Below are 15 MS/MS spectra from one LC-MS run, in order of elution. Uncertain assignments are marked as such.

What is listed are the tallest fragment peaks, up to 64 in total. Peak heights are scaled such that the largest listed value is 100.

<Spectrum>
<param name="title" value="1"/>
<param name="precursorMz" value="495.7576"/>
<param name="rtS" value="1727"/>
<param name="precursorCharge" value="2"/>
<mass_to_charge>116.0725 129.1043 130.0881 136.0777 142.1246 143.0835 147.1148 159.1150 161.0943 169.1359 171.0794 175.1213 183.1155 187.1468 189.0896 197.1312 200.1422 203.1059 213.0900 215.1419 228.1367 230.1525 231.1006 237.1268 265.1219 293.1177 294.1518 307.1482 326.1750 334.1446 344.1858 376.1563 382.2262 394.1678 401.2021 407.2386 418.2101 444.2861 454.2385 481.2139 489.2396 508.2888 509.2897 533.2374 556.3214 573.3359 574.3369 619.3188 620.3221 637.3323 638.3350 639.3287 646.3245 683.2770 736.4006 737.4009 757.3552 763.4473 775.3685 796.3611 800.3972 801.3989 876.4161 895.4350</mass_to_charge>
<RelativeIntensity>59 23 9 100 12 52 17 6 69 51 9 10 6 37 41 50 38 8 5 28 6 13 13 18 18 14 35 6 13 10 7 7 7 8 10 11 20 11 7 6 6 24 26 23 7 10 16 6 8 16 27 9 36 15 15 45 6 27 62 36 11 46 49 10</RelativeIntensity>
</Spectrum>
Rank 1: ITEIDNER as its M+1 isotope, 0.99
Formula: C40H68N12O17
Matched intensity: 24%
Precursor neutral mass: 989.501 Da (M+1 peak)
Assigned peaks: 175.1213 -> y_1 | 187.1468 -> a_2 | 197.1312 -> b_2-18 | 215.1419 -> b_2 | 326.1750 -> b_3-18 | 344.1858 -> b_3 | 418.2101 -> y_3 | 533.2374 -> y_4 | 646.3245 -> y_5 | 757.3552 -> y_6-18 | 775.3685 -> y_6 | 876.4161 -> y_7

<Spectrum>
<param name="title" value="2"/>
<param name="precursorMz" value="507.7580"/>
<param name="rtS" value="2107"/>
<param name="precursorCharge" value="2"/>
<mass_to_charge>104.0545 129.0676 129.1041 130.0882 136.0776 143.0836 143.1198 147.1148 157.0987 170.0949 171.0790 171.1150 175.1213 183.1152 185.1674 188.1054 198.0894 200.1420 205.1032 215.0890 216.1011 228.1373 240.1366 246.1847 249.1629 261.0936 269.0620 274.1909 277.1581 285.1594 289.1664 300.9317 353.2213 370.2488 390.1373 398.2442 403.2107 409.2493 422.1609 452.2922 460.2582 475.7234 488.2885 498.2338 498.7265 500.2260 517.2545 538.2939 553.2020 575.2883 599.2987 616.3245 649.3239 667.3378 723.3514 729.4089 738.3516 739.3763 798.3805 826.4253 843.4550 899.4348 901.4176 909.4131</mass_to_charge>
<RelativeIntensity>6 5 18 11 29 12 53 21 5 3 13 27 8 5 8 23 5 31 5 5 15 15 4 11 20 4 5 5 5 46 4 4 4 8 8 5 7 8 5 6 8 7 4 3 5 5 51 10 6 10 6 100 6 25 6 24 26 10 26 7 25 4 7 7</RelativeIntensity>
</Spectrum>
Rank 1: IYYN(+0.98)GEVR, 0.90
Formula: C46H67N11O15
Precursor mass error: +19.3 ppm
Matched intensity: 14%
Precursor neutral mass: 1013.501 Da
Assigned peaks: 136.0776 -> immonium Y | 175.1213 -> y_1 | 249.1629 -> a_2 | 274.1909 -> y_2 | 277.1581 -> b_2 | 460.2582 -> y_4 | 575.2883 -> y_5 | 738.3516 -> y_6 | 901.4176 -> y_7

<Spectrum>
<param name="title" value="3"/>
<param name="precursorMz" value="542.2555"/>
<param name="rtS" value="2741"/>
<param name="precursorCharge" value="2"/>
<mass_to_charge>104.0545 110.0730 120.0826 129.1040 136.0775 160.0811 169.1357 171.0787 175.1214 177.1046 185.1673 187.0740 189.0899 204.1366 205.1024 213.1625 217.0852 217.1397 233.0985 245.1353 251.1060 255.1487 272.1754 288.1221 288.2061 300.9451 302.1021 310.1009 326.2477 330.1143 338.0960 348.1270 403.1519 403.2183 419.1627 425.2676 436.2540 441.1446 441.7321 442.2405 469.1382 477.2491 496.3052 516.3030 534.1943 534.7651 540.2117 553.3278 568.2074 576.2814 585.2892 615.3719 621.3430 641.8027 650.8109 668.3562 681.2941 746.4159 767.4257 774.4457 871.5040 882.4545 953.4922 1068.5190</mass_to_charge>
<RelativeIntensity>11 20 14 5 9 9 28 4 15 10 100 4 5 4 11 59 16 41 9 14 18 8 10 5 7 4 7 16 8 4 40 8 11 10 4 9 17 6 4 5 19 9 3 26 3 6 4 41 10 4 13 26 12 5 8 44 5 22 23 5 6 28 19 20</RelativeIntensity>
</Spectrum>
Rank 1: C(+39.99)GHMVLMPR, 0.75; alternatively anything else, 0.25
Precursor neutral mass: 1082.496 Da
Assigned peaks: 104.0545 -> immonium M | 110.0730 -> immonium H | 175.1214 -> y_1 | 255.1487 -> y_2-17 | 272.1754 -> y_2 | 310.1009 -> a_3 | 338.0960 -> b_3 | 403.2183 -> y_3 | 441.1446 -> a_4 | 442.2405 -> y_7(2+) | 469.1382 -> b_4 | 516.3030 -> y_4 | 540.2117 -> a_5 | 568.2074 -> b_5 | 615.3719 -> y_5 | 681.2941 -> b_6 | 746.4159 -> y_6

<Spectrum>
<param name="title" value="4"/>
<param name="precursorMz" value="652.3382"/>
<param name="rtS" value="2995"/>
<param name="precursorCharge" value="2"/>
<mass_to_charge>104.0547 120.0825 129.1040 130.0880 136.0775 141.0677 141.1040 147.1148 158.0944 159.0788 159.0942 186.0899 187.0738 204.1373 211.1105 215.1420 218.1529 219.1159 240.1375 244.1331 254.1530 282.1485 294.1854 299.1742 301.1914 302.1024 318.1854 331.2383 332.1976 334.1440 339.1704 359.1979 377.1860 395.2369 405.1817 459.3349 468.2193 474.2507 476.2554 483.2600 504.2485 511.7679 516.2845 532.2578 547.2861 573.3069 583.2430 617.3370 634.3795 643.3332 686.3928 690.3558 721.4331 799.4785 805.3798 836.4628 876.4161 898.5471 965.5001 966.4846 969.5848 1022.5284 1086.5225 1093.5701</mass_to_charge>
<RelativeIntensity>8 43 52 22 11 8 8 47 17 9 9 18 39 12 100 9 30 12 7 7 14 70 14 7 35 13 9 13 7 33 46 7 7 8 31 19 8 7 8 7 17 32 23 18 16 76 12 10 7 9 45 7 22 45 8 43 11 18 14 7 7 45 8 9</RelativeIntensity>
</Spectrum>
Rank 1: IN(-17.03)AGEDFDKLAK, 0.75; alternatively anything else, 0.25
Precursor neutral mass: 1302.662 Da
Assigned peaks: 120.0825 -> immonium F | 129.1040 -> y_1-18 | 130.0880 -> y_1-17 | 147.1148 -> y_1 | 159.0788 -> internal-GE-28 | 187.0738 -> internal-GE | 211.1105 -> b_2 | 218.1529 -> y_2 | 244.1331 -> internal-DK | 254.1530 -> a_3 | 282.1485 -> b_3 | 302.1024 -> internal-GED | 331.2383 -> y_3 | 339.1704 -> b_4 | 459.3349 -> y_4 | 468.2193 -> b_5 | 474.2507 -> y_8-18(2+) | 483.2600 -> y_8(2+) | 511.7679 -> y_9(2+) | 547.2861 -> y_10(2+) | 583.2430 -> b_6 | 643.3332 -> parent-18(2+) | 721.4331 -> y_6 | 836.4628 -> y_7 | 965.5001 -> y_8 | 1022.5284 -> y_9 | 1086.5225 -> b_10 | 1093.5701 -> y_10

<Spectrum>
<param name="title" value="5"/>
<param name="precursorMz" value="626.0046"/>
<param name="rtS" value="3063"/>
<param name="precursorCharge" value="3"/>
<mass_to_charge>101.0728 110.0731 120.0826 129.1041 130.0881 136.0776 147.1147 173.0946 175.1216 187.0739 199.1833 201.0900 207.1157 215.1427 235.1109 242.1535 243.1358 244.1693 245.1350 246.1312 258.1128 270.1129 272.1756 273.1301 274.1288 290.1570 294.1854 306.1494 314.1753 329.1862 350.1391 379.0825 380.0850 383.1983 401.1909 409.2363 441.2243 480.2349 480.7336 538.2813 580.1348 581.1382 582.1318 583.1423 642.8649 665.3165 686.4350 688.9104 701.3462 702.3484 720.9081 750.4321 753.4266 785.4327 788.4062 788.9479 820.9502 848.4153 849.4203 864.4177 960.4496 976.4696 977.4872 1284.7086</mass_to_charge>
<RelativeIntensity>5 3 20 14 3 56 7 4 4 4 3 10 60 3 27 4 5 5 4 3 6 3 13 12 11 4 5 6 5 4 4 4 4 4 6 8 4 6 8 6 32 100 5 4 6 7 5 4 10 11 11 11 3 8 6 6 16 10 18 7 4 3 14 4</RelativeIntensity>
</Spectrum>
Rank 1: AYAEGVTGTFKPVIM(+15.99)FK as its M+1 isotope, 0.99
Formula: C88H135N19O24S
Matched intensity: 42%
Precursor neutral mass: 1874.992 Da (M+1 peak)
Assigned peaks: 120.0826 -> immonium F | 129.1041 -> y_1-18 | 130.0881 -> y_1-17 | 136.0776 -> immonium Y | 147.1147 -> y_1 | 207.1157 -> a_2 | 235.1109 -> b_2 | 258.1128 -> internal-AEG | 294.1854 -> y_2 | 306.1494 -> b_3 | 441.2243 -> y_3 | 642.8649 -> y_11(2+) | 686.4350 -> y_6-64 | 688.9104 -> y_13-64(2+) | 720.9081 -> y_13(2+) | 750.4321 -> y_6 | 753.4266 -> y_14-64(2+) | 785.4327 -> y_14(2+) | 788.9479 -> y_15-64(2+) | 820.9502 -> y_15(2+) | 1284.7086 -> y_11

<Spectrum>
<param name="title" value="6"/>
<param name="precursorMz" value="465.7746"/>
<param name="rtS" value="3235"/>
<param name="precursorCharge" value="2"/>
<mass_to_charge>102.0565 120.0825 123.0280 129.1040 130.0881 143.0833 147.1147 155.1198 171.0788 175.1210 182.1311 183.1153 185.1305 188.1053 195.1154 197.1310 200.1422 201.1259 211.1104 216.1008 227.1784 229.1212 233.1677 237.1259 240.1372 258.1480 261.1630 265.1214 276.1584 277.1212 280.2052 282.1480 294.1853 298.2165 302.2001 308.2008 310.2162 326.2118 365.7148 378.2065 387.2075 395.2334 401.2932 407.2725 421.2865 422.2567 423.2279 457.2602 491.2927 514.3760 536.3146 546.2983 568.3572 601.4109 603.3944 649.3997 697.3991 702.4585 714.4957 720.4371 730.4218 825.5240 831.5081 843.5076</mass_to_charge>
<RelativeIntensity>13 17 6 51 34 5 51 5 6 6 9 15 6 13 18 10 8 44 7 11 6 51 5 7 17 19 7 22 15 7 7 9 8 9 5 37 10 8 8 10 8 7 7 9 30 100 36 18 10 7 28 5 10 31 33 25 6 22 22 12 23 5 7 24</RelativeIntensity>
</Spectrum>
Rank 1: N(-17.03)IALLFEK, 0.75; alternatively anything else, 0.25
Precursor neutral mass: 929.535 Da
Assigned peaks: 102.0565 -> immonium E | 120.0825 -> immonium F | 129.1040 -> y_1-18 | 130.0881 -> y_1-17 | 147.1147 -> y_1 | 183.1153 -> a_2 | 211.1104 -> b_2 | 258.1480 -> y_2-18 | 265.1214 -> b_3-17 | 276.1584 -> y_2 | 282.1480 -> b_3 | 298.2165 -> internal-IAL | 378.2065 -> b_4-17 | 395.2334 -> b_4 | 423.2279 -> y_3 | 457.2602 -> parent-17(2+) | 491.2927 -> b_5-17 | 536.3146 -> y_4 | 649.3997 -> y_5 | 720.4371 -> y_6

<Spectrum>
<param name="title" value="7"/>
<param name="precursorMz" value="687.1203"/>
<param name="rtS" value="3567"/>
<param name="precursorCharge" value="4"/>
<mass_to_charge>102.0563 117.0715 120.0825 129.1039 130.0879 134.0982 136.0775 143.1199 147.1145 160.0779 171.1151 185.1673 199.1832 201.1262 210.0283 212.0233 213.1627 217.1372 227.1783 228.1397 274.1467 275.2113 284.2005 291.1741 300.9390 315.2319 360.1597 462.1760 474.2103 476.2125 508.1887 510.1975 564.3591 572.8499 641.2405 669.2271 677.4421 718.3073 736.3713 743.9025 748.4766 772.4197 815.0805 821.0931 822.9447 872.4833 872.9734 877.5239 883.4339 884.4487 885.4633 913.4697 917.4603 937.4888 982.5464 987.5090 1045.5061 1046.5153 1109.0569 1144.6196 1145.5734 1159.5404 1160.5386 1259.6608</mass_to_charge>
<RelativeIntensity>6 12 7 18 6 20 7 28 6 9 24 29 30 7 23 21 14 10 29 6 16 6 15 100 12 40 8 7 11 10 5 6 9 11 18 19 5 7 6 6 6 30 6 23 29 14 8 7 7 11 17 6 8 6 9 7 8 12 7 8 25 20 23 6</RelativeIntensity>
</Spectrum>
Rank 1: GILPFDQTEVTGLDYLHEAEGAIKK as its M+1 isotope, 0.90
Formula: C124H194N30O40
Matched intensity: 27%
Precursor neutral mass: 2744.452 Da (M+1 peak)
Assigned peaks: 102.0563 -> immonium E | 120.0825 -> immonium F | 129.1039 -> y_1-18 | 130.0879 -> y_1-17 | 136.0775 -> immonium Y | 143.1199 -> a_2 | 147.1145 -> y_1 | 171.1151 -> b_2 | 275.2113 -> y_2 | 284.2005 -> b_3 | 360.1597 -> internal-PFD | 743.9025 -> y_13(2+) | 772.4197 -> y_14(2+) | 821.0931 -> y_22(3+) | 822.9447 -> y_15(2+) | 872.4833 -> y_16(2+) | 982.5464 -> y_9 | 1109.0569 -> y_20(2+)

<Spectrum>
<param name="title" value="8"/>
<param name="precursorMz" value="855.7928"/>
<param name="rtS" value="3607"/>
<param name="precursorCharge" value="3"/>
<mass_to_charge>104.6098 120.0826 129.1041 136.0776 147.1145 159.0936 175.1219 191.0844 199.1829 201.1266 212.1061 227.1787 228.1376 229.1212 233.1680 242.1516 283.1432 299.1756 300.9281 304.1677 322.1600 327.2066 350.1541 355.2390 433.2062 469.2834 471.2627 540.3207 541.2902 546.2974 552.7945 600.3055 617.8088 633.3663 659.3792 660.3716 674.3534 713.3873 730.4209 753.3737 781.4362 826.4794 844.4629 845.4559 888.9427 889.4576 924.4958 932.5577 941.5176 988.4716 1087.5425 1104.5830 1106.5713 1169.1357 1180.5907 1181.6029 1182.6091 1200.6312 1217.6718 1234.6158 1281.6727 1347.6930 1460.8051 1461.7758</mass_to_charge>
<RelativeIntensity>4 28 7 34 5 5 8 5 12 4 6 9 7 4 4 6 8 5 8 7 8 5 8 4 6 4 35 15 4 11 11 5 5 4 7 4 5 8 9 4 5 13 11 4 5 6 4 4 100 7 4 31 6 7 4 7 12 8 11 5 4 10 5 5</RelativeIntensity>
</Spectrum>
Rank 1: DKQVELITTDGFLYPNAILEER as its M+1 isotope, 0.99
Formula: C115H182N28O38
Matched intensity: 71%
Precursor neutral mass: 2564.357 Da (M+1 peak)
Assigned peaks: 120.0826 -> immonium F | 136.0776 -> immonium Y | 175.1219 -> y_1 | 199.1829 -> internal-LI-28 | 201.1266 -> internal-VE-28 | 212.1061 -> internal-PN | 227.1787 -> internal-LI | 228.1376 -> internal-QV | 229.1212 -> internal-VE | 283.1432 -> internal-PNA | 299.1756 -> internal-NAI | 304.1677 -> y_2 | 433.2062 -> y_3 | 471.2627 -> b_4 | 546.2974 -> y_4 | 552.7945 -> y_9(2+) | 600.3055 -> b_5 | 659.3792 -> y_5 | 674.3534 -> b_12(2+) | 713.3873 -> b_6 | 730.4209 -> y_6 | 826.4794 -> b_7 | 844.4629 -> y_7 | 924.4958 -> y_8-17 | 941.5176 -> y_8 | 1087.5425 -> y_9-17 | 1104.5830 -> y_9 | 1182.6091 -> b_11-18 | 1200.6312 -> b_11 | 1217.6718 -> y_10 | 1347.6930 -> b_12 | 1460.8051 -> b_13

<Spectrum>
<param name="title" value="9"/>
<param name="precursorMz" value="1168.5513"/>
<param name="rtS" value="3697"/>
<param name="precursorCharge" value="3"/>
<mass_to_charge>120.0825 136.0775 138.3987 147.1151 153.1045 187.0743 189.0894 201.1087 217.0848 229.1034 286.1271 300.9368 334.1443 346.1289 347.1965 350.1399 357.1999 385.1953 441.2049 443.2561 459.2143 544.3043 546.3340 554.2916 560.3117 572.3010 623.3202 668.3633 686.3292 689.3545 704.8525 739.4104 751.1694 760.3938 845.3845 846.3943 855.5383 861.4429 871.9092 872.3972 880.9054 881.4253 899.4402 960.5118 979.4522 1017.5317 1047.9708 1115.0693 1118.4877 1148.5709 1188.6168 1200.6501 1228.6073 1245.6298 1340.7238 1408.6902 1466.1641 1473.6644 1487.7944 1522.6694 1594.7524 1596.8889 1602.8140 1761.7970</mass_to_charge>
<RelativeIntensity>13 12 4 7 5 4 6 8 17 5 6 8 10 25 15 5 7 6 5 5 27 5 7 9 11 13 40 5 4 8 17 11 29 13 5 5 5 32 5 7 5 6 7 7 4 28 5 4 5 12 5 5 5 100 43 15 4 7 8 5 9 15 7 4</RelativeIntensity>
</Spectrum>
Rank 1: SEELINSMFHDGLTDAFGEYPMGVTAENVAEK as its M+2 isotope, 0.95
Formula: C152H229N37O54S2
Matched intensity: 68%
Precursor neutral mass: 3502.632 Da (M+2 peak)
Assigned peaks: 120.0825 -> immonium F | 136.0775 -> immonium Y | 147.1151 -> y_1 | 187.0743 -> internal-DA | 189.0894 -> a_2 | 201.1087 -> internal-PM-28 | 217.0848 -> b_2 | 229.1034 -> internal-PM | 286.1271 -> internal-PMG | 334.1443 -> internal-DAF | 346.1289 -> b_3 | 347.1965 -> y_3 | 350.1399 -> internal-GEY | 385.1953 -> internal-PMGV | 441.2049 -> b_4-18 | 459.2143 -> b_4 | 544.3043 -> a_5 | 554.2916 -> b_5-18 | 560.3117 -> y_5 | 572.3010 -> b_5 | 623.3202 -> y_12(2+) | 689.3545 -> y_6 | 704.8525 -> y_13(2+) | 760.3938 -> y_7 | 845.3845 -> b_15(2+) | 861.4429 -> y_8 | 872.3972 -> b_16-17(2+) | 880.9054 -> b_16(2+) | 960.5118 -> y_9 | 1017.5317 -> y_10 | 1148.5709 -> y_11 | 1228.6073 -> y_12-17 | 1245.6298 -> y_12 | 1408.6902 -> y_13 | 1594.7524 -> y_15

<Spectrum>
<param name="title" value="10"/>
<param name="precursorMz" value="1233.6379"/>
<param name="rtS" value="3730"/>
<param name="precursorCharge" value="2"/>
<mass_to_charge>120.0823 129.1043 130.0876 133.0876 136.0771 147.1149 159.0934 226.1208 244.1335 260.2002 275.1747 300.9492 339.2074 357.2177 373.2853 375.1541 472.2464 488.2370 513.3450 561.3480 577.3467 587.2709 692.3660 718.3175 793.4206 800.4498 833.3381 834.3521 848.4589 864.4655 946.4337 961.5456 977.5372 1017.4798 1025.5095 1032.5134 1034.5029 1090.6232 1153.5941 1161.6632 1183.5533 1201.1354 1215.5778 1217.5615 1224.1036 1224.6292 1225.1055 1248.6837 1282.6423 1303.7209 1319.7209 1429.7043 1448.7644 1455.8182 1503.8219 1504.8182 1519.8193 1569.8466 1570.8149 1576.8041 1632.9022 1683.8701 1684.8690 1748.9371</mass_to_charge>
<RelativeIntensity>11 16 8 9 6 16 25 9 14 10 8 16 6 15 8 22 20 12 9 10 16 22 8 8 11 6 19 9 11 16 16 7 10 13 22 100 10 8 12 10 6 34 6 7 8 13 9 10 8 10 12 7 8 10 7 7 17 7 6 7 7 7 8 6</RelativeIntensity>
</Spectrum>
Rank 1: DKIDDMDIAEASALLATDGM(+15.99)LIK as its M+1 isotope, 0.99
Formula: C104H177N25O39S2
Matched intensity: 47%
Precursor neutral mass: 2465.261 Da (M+1 peak)
Assigned peaks: 129.1043 -> y_1-18 | 130.0876 -> y_1-17 | 147.1149 -> y_1 | 226.1208 -> b_2-18 | 244.1335 -> b_2 | 260.2002 -> y_2 | 339.2074 -> b_3-18 | 357.2177 -> b_3 | 373.2853 -> y_3 | 472.2464 -> b_4 | 513.3450 -> y_5-64 | 577.3467 -> y_5 | 587.2709 -> b_5 | 692.3660 -> y_6 | 718.3175 -> b_6 | 793.4206 -> y_7 | 833.3381 -> b_7 | 864.4655 -> y_8 | 946.4337 -> b_8 | 977.5372 -> y_9 | 1017.4798 -> b_9 | 1090.6232 -> y_10 | 1161.6632 -> y_11 | 1217.5615 -> b_11 | 1224.1036 -> parent-18(2+) | 1224.6292 -> parent-17(2+) | 1248.6837 -> y_12 | 1319.7209 -> y_13 | 1448.7644 -> y_14 | 1455.8182 -> y_15-64 | 1519.8193 -> y_15 | 1632.9022 -> y_16

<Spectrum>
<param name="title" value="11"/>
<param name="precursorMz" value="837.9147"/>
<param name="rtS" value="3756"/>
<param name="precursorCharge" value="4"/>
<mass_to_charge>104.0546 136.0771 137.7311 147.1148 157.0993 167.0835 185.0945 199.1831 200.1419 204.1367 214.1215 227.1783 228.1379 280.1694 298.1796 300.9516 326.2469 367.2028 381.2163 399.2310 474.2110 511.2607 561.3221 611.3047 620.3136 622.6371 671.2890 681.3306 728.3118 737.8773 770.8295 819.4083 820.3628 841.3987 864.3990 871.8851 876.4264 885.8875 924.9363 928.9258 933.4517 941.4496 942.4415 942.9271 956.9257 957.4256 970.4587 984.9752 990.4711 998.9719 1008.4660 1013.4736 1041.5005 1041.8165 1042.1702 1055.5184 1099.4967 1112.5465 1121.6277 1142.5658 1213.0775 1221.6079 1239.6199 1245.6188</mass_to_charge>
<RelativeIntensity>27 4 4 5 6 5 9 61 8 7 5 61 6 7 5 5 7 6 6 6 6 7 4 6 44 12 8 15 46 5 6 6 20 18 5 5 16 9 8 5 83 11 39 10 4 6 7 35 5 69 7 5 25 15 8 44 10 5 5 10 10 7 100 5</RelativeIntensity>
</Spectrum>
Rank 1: no confident match
Precursor neutral mass: 3347.630 Da

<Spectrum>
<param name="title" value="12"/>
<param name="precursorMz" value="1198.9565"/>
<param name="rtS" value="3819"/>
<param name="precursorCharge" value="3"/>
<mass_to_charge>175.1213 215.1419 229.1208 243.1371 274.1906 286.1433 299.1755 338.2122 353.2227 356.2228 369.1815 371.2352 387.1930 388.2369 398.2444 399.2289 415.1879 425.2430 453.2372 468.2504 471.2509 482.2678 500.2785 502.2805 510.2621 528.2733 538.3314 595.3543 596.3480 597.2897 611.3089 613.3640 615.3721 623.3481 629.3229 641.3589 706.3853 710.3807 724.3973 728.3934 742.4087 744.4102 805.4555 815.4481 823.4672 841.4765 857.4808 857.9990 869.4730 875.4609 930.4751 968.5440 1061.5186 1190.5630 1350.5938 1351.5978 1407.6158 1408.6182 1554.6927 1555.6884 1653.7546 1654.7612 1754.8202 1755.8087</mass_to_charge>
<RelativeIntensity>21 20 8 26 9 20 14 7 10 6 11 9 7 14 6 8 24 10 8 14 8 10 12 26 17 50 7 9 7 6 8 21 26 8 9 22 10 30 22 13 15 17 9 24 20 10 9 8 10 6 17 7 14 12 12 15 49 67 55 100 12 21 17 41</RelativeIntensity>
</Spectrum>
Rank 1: not identified
Precursor neutral mass: 3593.848 Da

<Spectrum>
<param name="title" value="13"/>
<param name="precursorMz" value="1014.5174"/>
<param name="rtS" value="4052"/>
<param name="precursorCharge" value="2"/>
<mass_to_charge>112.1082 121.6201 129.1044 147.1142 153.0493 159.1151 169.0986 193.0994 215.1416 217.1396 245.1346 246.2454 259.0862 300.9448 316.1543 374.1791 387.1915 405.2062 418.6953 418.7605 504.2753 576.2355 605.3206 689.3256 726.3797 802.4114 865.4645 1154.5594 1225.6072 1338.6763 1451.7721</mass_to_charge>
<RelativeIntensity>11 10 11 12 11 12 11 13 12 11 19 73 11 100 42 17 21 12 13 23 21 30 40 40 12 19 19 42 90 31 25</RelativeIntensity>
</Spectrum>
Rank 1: SDLMELIASSDFLTVEEK as its M+1 isotope, 0.99
Formula: C88H143N19O33S
Matched intensity: 65%
Precursor neutral mass: 2027.020 Da (M+1 peak)
Assigned peaks: 129.1044 -> y_1-18 | 147.1142 -> y_1 | 215.1416 -> internal-LT | 217.1396 -> internal-LM-28 | 245.1346 -> internal-LM | 316.1543 -> b_3 | 374.1791 -> internal-LME | 387.1915 -> y_3-18 | 405.2062 -> y_3 | 504.2753 -> y_4 | 576.2355 -> b_5 | 605.3206 -> y_5 | 689.3256 -> b_6 | 726.3797 -> y_13(2+) | 802.4114 -> b_7 | 865.4645 -> y_7 | 1154.5594 -> y_10 | 1225.6072 -> y_11 | 1338.6763 -> y_12 | 1451.7721 -> y_13

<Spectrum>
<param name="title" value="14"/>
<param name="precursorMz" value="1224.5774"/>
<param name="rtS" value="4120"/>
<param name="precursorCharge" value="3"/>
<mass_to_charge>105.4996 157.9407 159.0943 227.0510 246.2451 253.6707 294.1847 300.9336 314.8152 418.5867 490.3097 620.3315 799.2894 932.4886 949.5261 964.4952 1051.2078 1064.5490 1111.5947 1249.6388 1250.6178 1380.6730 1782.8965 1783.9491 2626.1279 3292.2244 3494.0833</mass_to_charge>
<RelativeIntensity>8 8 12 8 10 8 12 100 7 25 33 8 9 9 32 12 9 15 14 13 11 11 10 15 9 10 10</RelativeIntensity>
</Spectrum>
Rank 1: GREFLDVFSEWAN(+0.98)DYDTFVEGQDPAYQPVFK as its M+1 isotope, 0.45; alternatively GREFLDVFSEWANDYDTFVEGQDPAYQPVFK as its M+2 isotope, 0.10; alternatively anything else, 0.45
Deamidation and a 13C precursor both add about 1 Da.
Precursor neutral mass: 3670.710 Da (M+1 peak)
Assigned peaks under the best match: 159.0943 -> immonium W | 294.1847 -> y_2 | 490.3097 -> y_4 | 932.4886 -> y_8-17 | 949.5261 -> y_8 | 964.4952 -> b_8 | 1064.5490 -> y_9 | 1249.6388 -> y_11

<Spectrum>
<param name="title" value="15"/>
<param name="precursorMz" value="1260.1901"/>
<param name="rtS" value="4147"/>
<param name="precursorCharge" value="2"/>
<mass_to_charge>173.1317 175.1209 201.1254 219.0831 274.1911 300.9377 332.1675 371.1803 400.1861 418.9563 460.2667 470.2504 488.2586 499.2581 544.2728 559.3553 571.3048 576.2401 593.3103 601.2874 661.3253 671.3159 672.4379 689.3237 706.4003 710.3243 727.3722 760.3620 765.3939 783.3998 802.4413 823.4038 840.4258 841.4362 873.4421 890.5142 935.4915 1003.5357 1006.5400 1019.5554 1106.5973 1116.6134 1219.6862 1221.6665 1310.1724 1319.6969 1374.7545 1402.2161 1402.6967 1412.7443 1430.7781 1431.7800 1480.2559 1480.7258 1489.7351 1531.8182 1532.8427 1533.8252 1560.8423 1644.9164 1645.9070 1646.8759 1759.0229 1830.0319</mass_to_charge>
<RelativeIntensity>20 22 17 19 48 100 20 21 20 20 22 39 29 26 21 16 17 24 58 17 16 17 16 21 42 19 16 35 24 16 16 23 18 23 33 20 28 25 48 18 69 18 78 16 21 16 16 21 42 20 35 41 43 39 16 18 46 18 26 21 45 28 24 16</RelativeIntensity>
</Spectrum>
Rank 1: AM(+15.99)LEDIAILTGGTVITDDLGLELK as its M+2 isotope, 0.99
Formula: C110H189N25O39S
Matched intensity: 25%
Precursor neutral mass: 2518.366 Da (M+2 peak)
Assigned peaks: 219.0831 -> b_2 | 332.1675 -> b_3 | 559.3553 -> y_5 | 576.2401 -> b_5 | 661.3253 -> a_6 | 671.3159 -> b_6-18 | 672.4379 -> y_6 | 689.3237 -> b_6 | 760.3620 -> b_7 | 873.4421 -> b_8 | 1003.5357 -> y_9 | 1116.6134 -> y_10 | 1412.7443 -> y_14-18 | 1430.7781 -> y_14 | 1431.7800 -> y_14 13C | 1531.8182 -> y_15 | 1644.9164 -> y_16 | 1645.9070 -> y_16 13C

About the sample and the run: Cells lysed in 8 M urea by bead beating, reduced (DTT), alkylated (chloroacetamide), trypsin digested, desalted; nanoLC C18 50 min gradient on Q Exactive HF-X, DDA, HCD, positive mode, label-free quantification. Sample conditions: material: bacterial cells; medium: meat simulation medium; time: exponential growth phase. Protease: trypsin. MS/MS on Q Exactive HF-X, fragmentation by HCD.